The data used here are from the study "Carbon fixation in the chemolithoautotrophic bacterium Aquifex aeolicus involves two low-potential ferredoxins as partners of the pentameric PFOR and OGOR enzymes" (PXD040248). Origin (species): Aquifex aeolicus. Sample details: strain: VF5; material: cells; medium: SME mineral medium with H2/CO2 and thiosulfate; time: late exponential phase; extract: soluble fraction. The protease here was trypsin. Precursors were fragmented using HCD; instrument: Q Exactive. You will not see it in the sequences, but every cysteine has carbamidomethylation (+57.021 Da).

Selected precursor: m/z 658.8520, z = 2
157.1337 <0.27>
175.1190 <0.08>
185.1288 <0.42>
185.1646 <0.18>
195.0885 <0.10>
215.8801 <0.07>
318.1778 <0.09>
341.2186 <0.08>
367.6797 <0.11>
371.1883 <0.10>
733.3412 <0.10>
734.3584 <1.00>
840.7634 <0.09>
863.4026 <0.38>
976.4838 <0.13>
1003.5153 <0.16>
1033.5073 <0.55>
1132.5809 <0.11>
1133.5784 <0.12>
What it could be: unknown
Precursor neutral mass: 1315.689 Da